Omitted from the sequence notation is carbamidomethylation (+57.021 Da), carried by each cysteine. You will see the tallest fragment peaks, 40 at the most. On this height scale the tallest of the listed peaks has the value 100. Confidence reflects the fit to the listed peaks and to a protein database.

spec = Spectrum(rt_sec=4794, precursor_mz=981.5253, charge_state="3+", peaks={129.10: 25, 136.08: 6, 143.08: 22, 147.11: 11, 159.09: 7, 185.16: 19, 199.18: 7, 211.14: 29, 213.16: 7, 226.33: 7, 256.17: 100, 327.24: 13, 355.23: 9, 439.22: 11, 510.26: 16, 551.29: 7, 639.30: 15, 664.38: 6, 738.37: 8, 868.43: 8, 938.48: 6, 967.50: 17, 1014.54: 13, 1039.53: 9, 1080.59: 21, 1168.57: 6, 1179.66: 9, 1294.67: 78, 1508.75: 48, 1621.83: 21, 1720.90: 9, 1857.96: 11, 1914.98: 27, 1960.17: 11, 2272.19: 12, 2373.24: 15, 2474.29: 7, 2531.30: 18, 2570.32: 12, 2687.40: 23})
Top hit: AALVGGTTMIIGHVLPDKETSLVEAYEK
Match confidence: high
Alternative assignments: none
PTMs: none
Elemental formula: C131H216N32O42S
Theoretical neutral mass: 2941.5471 Da
Matched intensity: 86%
Protein match: Dihydropyrimidinase-related protein 5 (Dpysl5, Q9JHU0)
Position in protein: 88-115
Protein's organism: Rattus norvegicus
Annotation: 129.10 is y(1)-H2O | 136.08 is imm. Y | 143.08 is b(2) | 147.11 is y(1) | 185.16 is internal LV-CO | 211.14 is internal LP | 213.16 is internal LV | 256.17 is b(3) | 327.24 is a(4) | 355.23 is b(4) | 439.22 is y(3) | 510.26 is y(4) | 639.30 is y(5) | 738.37 is y(6) | 938.48 is y(8) | 1014.54 is y(18)++ | 1039.53 is y(9) | 1168.57 is y(10) | 1294.67 is y(24)++ | 1508.75 is y(13) | 1621.83 is y(14) | 1720.90 is y(15) | 1857.96 is y(16) | 1914.98 is y(17) | 2272.19 is y(20) | 2373.24 is y(21) | 2474.29 is y(22) | 2531.30 is y(23) | 2570.32 is y(24)-H2O | 2687.40 is y(25)

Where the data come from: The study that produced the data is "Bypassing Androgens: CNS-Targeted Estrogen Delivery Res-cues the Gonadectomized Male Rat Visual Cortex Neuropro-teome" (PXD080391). Organism: Rattus norvegicus. Conditions of this sample: strain: Brown Norway; material: visual cortex; treatment: orchiectomy. Digestion enzyme: trypsin. Mass spectrometer: Orbitrap Exploris 480.